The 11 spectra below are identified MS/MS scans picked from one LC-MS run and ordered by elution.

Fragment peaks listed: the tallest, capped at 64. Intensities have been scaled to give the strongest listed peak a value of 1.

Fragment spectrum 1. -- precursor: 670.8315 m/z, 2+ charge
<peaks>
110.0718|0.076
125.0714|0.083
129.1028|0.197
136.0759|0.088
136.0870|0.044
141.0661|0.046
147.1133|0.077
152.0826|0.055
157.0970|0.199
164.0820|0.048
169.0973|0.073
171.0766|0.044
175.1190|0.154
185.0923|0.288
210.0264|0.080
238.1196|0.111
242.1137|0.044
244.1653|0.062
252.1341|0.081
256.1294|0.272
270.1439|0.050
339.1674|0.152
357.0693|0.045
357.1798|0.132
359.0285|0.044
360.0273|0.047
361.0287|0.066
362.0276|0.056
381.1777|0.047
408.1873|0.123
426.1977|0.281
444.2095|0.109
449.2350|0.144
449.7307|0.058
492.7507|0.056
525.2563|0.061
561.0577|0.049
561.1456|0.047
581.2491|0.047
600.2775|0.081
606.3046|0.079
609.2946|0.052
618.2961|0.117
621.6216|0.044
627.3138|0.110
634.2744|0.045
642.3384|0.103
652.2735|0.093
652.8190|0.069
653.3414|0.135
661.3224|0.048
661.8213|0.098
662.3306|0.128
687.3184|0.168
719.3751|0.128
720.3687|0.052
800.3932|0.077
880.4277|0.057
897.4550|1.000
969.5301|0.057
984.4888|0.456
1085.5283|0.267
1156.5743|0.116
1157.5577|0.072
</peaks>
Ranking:
1. SPATSPISSNSHR 99%
Molecular formula: C54H89N19O21; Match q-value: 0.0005
Fragment matches:
- 175.1190: y1
- 600.2775: y5
- 687.3184: y6
- 800.3932: y7
- 897.4550: y8
- 449.2350: y8++
- 984.4888: y9
- 492.7507: y9++
- 1085.5283: y10
- 1156.5743: y11
- 627.3138: y12++
- 185.0923: b2
- 256.1294: b3
- 357.1798: b4
- 444.2095: b5
- 880.4277: y8-NH3
- 238.1196: b3-H2O
- 339.1674: b4-H2O
- 426.1977: b5-H2O
- 157.0970: a2
- 661.8213: parent-H2O++
- 169.0973: internal-PA
- 252.1341: internal-PAT-H2O
- 270.1439: internal-PAT
- 110.0718: imm. H

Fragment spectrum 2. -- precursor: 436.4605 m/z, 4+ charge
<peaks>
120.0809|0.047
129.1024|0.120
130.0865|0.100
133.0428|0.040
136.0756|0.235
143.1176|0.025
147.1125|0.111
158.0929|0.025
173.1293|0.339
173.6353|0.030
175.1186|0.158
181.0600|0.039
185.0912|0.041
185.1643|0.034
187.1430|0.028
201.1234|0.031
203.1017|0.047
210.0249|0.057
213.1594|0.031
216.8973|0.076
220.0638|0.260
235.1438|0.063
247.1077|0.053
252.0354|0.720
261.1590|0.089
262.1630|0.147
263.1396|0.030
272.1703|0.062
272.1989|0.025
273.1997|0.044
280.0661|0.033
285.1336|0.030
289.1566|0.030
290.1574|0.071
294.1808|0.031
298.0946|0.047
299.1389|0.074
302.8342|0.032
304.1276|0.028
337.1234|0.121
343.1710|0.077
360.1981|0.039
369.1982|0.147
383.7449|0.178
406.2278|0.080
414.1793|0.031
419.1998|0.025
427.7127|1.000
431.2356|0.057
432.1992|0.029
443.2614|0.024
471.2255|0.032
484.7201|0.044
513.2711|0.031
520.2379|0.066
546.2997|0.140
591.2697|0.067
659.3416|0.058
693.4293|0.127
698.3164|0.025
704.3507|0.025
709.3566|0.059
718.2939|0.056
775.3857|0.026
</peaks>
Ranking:
1. RADQSC[Carbamidomethyl]HLAIC[Carbamidomethyl]HFK 90%
Molecular formula: C73H115N25O21S2; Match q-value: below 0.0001
Fragment matches:
- 147.1125: y1
- 294.1808: y2
- 431.2356: y3
- 591.2697: y4
- 704.3507: y5
- 775.3857: y6
- 513.2711: y8++
- 343.1710: b3
- 471.2255: b4
- 718.2939: b6
- 484.7201: b8++
- 520.2379: b9++
- 129.1024: y1-H2O
- 130.0865: y1-NH3
- 432.1992: parent-NH3++++
- 120.0809: imm. F
- 133.0428: imm. C(cam)

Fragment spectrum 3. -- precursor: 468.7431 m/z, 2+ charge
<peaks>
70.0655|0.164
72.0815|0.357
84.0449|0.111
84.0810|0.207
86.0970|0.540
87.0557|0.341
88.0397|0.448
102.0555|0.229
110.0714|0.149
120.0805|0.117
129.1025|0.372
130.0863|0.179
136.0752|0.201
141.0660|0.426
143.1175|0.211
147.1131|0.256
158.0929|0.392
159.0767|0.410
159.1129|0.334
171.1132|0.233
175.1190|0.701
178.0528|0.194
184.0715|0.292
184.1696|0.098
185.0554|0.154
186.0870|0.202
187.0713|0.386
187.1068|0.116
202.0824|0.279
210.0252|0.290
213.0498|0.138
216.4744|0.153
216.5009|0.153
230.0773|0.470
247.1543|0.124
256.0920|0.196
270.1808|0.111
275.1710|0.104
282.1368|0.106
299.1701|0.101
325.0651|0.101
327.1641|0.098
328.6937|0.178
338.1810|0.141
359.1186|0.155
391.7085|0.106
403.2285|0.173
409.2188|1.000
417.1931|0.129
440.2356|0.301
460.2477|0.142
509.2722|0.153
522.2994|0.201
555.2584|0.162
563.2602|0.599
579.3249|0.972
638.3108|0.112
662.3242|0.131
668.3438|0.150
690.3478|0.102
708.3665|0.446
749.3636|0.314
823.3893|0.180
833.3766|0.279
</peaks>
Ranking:
1. NALEAYQK 95%
Molecular formula: C41H65N11O14; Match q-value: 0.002
Fragment matches:
- 147.1131: y1
- 275.1710: y2
- 509.2722: y4
- 638.3108: y5
- 186.0870: b2
- 299.1701: b3
- 662.3242: b6
- 129.1025: y1-H2O
- 130.0863: y1-NH3
- 87.0557: a1
- 158.0929: a2
- 84.0449: imm. E-H2O
- 84.0810: imm. K-NH3
- 86.0970: imm. L/I
- 102.0555: imm. E
- 136.0752: imm. Y

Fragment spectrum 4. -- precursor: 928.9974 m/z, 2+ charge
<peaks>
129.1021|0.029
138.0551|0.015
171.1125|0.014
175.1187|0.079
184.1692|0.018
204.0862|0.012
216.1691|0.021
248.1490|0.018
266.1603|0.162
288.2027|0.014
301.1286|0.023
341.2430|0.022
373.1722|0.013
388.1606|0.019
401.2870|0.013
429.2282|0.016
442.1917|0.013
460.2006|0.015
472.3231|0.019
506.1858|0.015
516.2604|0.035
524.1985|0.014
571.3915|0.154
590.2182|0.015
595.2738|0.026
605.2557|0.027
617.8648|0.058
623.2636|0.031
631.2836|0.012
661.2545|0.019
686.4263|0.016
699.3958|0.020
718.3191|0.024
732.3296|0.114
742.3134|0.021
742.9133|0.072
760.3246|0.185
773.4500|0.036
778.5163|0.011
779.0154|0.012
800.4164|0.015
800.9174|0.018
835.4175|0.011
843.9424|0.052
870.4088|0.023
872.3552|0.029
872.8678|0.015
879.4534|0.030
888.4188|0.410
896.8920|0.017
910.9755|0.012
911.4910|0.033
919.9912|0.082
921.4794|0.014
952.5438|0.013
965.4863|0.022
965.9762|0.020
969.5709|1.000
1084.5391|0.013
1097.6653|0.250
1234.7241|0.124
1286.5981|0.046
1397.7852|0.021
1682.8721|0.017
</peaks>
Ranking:
1. VASDSYHKPVSDVALLR 99%
Molecular formula: C82H133N23O26; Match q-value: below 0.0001
Fragment matches:
- 175.1187: y1
- 288.2027: y2
- 401.2870: y3
- 472.3231: y4
- 571.3915: y5
- 773.4500: y7
- 969.5709: y9
- 1097.6653: y10
- 1234.7241: y11
- 617.8648: y11++
- 1397.7852: y12
- 699.3958: y12++
- 742.9133: y13++
- 843.9424: y15++
- 879.4534: y16++
- 171.1125: b2
- 373.1722: b4
- 460.2006: b5
- 623.2636: b6
- 760.3246: b7
- 888.4188: b8
- 1084.5391: b10
- 1286.5981: b12
- 1682.8721: b16
- 952.5438: y9-NH3
- 442.1917: b5-H2O
- 605.2557: b6-H2O
- 742.3134: b7-H2O
- 870.4088: b8-H2O
- 595.2738: a6
- 732.3296: a7
- 919.9912: parent-H2O++
- 266.1603: internal-HK
- 301.1286: internal-YH
- 388.1606: internal-SYH

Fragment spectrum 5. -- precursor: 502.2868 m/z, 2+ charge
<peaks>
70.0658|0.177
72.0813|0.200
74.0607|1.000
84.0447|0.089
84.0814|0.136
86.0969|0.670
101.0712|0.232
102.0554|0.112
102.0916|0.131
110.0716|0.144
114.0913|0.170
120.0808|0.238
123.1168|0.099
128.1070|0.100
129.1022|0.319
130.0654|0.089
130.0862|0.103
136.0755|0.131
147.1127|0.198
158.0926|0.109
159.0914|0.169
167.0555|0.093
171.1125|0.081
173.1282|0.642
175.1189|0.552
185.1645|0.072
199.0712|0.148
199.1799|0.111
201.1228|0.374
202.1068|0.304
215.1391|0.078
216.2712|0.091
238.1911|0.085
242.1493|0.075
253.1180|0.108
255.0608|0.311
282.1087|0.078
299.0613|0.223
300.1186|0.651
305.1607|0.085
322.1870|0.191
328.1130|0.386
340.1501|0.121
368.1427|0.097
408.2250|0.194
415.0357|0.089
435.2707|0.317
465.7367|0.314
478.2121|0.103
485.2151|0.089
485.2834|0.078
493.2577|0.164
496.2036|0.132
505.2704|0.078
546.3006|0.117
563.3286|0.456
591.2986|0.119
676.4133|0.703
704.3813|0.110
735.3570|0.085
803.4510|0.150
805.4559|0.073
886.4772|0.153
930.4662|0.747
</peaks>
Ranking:
1. TVVLLTDDK 99%
Molecular formula: C44H78N10O16; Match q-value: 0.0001
Fragment matches:
- 147.1127: y1
- 478.2121: y4
- 591.2986: y5
- 704.3813: y6
- 803.4510: y7
- 201.1228: b2
- 129.1022: y1-H2O
- 130.0862: y1-NH3
- 74.0607: a1
- 173.1282: a2
- 72.0813: imm. V
- 84.0814: imm. K-NH3
- 86.0969: imm. L/I

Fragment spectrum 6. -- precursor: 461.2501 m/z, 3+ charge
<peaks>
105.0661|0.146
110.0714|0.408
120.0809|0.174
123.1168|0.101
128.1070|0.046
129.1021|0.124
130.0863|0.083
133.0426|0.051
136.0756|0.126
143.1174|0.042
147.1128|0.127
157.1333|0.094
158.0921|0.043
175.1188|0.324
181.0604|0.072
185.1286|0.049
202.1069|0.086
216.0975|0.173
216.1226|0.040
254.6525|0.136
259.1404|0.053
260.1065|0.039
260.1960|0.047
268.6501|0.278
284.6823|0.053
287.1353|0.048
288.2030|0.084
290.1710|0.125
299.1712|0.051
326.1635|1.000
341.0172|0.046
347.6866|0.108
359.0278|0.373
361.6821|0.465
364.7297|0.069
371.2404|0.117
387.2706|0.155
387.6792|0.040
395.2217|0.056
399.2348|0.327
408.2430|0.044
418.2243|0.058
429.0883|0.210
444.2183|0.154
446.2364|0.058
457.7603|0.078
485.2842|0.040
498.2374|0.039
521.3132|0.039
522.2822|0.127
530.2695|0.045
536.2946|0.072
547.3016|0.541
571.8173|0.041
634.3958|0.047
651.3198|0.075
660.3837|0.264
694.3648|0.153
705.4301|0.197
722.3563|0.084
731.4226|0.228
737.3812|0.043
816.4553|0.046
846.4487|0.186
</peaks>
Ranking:
1. FAPGTTFLC[Carbamidomethyl]VIR 90%
Molecular formula: C64H100N16O16S; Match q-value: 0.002
Fragment matches:
- 175.1188: y1
- 288.2030: y2
- 387.2706: y3
- 547.3016: y4
- 660.3837: y5
- 722.3563: b7
- 158.0921: y1-NH3
- 530.2695: y4-NH3
- 446.2364: y7-NH3++
- 120.0809: imm. F
- 133.0426: imm. C(cam)

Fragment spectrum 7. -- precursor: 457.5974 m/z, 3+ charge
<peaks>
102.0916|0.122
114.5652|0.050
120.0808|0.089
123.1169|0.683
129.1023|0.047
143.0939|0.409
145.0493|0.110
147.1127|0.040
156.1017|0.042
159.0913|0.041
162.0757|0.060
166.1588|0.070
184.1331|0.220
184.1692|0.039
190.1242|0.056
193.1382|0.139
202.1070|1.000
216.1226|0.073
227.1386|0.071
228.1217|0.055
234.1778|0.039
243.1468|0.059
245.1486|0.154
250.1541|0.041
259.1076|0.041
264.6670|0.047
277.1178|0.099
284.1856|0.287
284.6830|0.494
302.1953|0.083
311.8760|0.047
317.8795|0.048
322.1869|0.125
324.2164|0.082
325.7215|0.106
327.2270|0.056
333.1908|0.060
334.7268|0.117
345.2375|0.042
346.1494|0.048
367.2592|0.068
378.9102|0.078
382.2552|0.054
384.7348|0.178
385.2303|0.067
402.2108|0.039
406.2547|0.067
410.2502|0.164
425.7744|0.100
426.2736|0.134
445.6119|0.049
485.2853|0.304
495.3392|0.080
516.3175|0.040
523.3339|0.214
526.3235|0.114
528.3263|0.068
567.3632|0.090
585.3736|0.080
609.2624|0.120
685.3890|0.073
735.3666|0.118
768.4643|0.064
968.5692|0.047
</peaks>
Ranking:
1. RPGVLLSSDLWK 90%
Molecular formula: C63H103N17O17; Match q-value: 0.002
Fragment matches:
- 147.1127: y1
- 333.1908: y2
- 735.3666: y6
- 410.2502: b4
- 523.3339: b5
- 129.1023: y1-H2O
- 382.2552: a4
- 495.3392: a5
- 159.0913: imm. W

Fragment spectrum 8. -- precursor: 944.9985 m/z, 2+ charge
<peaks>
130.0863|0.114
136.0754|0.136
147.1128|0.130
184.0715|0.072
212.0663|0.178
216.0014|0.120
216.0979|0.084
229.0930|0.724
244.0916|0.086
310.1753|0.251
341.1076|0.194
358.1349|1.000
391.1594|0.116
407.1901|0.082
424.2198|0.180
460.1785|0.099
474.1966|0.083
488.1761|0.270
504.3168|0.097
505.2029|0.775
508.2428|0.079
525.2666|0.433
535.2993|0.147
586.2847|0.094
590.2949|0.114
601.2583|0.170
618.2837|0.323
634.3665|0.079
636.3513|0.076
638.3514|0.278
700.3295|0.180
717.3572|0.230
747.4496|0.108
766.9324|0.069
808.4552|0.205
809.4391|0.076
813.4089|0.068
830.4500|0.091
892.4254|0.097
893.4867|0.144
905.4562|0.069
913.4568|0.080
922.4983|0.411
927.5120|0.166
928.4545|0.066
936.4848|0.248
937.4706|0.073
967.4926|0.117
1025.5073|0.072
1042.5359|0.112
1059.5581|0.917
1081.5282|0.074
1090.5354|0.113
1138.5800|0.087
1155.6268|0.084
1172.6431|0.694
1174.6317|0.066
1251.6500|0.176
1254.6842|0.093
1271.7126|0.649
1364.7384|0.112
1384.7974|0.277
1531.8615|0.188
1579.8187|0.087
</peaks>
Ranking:
1. NNEFIVIHNGIITNYK 99%
Molecular formula: C86H133N23O25; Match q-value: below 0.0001
Fragment matches:
- 147.1128: y1
- 310.1753: y2
- 424.2198: y3
- 525.2666: y4
- 638.3514: y5
- 808.4552: y7
- 922.4983: y8
- 1059.5581: y9
- 1172.6431: y10
- 1271.7126: y11
- 636.3513: y11++
- 1384.7974: y12
- 1531.8615: y13
- 229.0930: b2
- 358.1349: b3
- 505.2029: b4
- 618.2837: b5
- 717.3572: b6
- 830.4500: b7
- 967.4926: b8
- 1251.6500: b11
- 1364.7384: b12
- 1579.8187: b14
- 130.0863: y1-NH3
- 407.1901: y3-NH3
- 508.2428: y4-NH3
- 1042.5359: y9-NH3
- 1155.6268: y10-NH3
- 1254.6842: y11-NH3
- 212.0663: b2-NH3
- 341.1076: b3-NH3
- 488.1761: b4-NH3
- 601.2583: b5-NH3
- 700.3295: b6-NH3
- 813.4089: b7-NH3
- 590.2949: a5
- 936.4848: parent-NH3++
- 216.0979: internal-TN
- 244.0916: internal-NE
- 391.1594: internal-NEF
- 136.0754: imm. Y

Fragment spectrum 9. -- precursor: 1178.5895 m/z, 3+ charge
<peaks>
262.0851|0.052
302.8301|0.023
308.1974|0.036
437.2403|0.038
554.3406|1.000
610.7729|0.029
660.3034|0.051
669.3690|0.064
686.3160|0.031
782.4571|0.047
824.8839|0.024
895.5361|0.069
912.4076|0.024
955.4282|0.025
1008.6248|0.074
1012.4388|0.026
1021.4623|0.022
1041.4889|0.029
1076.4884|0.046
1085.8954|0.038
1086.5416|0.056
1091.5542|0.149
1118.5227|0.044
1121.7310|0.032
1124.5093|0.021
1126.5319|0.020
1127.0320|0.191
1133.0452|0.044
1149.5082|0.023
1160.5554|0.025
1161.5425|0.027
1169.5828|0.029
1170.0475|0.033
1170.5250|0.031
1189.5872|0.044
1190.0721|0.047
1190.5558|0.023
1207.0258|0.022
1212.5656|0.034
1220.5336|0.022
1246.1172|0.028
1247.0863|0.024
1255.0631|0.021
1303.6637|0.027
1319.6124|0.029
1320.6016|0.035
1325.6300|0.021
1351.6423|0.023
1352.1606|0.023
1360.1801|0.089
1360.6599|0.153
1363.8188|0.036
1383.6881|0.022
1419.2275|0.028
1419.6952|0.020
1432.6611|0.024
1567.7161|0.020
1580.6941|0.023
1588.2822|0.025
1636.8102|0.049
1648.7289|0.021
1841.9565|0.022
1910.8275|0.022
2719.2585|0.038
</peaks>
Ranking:
1. C[Carbamidomethyl]TPPIEASQC[Carbamidomethyl]HEAVLTDNFNQLLLLDPPGKR 90%
Molecular formula: C153H245N43O49S2; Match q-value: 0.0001
Fragment matches:
- 554.3406: y5
- 669.3690: y6
- 782.4571: y7
- 895.5361: y8
- 1008.6248: y9
- 1363.8188: y12
- 1588.2822: y28++
- 1636.8102: y29++
- 262.0851: b2
- 1580.6941: b14
- 955.4282: b17++
- 1012.4388: b18++
- 1207.0258: b21++
- 1255.0631: b22-NH3++
- 308.1974: internal-PPI
- 437.2403: internal-PPIE

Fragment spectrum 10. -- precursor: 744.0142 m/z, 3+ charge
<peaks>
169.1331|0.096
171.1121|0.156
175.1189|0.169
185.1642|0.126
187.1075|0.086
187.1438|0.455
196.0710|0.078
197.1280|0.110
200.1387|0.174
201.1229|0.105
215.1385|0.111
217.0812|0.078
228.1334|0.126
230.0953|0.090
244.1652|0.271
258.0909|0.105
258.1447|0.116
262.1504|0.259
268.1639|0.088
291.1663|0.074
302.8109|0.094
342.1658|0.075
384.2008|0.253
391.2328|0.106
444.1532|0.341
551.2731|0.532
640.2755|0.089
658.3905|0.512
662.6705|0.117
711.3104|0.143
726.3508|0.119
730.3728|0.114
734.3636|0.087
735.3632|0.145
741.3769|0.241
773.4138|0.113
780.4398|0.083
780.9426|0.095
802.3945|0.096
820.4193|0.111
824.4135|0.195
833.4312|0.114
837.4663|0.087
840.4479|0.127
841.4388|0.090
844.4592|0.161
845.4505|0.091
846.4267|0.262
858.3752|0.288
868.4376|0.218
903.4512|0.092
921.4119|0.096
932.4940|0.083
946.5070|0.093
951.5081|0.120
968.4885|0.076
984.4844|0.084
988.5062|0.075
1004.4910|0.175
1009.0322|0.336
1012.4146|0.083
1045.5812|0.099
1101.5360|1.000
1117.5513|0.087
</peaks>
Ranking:
1. AVSSFFSGSC[Carbamidomethyl]VPC[Carbamidomethyl]ADPVAFPK 99%
Molecular formula: C100H148N24O30S2; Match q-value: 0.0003
Fragment matches:
- 244.1652: y2
- 391.2328: y3
- 658.3905: y6
- 773.4138: y7
- 844.4592: y8
- 1004.4910: y9
- 1101.5360: y10
- 551.2731: y10++
- 171.1121: b2
- 258.1447: b3
- 726.3508: b7
- 1012.4146: b10-H2O
- 268.1639: internal-PVA
- 444.1532: internal-PC[Carbamidomethyl]AD
- 640.2755: internal-PC[Carbamidomethyl]ADPV

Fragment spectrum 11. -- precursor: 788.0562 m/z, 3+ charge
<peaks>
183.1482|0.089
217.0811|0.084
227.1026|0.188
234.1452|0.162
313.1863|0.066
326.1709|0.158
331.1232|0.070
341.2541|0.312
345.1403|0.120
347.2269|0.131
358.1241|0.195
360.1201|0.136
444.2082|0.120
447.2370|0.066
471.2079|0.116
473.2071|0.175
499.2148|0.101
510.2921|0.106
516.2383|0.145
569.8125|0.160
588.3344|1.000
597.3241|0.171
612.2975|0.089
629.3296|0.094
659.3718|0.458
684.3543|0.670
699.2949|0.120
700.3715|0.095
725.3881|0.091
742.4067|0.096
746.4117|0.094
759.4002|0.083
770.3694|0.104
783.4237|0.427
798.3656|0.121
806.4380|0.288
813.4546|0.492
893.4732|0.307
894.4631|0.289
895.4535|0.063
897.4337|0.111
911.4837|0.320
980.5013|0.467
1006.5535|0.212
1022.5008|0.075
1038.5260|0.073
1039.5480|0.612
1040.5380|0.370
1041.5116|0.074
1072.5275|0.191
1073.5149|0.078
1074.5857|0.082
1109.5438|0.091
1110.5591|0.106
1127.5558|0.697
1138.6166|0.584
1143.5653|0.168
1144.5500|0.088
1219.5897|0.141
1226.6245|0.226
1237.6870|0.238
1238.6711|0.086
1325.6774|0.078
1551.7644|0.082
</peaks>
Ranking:
1. SSAGNVLLGSADFYSSFAPGSVTK 90%
Molecular formula: C105H160N26O36; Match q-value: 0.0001
Fragment matches:
- 347.2269: y3
- 588.3344: y6
- 659.3718: y7
- 806.4380: y8
- 893.4732: y9
- 447.2370: y9++
- 980.5013: y10
- 1143.5653: y11
- 516.2383: b6
- 629.3296: b7
- 742.4067: b8
- 1072.5275: b12
- 1219.5897: b13
- 499.2148: b6-NH3
- 612.2975: b7-NH3
- 725.3881: b8-NH3
- 331.1232: internal-GSAD

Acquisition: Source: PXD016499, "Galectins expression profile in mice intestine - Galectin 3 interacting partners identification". The sample was taken from Mus musculus. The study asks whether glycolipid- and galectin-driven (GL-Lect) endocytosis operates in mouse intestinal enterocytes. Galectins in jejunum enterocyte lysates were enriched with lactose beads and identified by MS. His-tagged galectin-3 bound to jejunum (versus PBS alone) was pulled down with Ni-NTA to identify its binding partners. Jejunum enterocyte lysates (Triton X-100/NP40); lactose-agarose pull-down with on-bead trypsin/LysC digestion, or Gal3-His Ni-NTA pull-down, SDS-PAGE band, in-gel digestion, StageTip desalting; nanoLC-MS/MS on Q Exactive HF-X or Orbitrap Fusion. Experimental condition: strain: C57BL/6; material: jejunum enterocytes. Proteins were digested with trypsin. Fragmentation mode: HCD.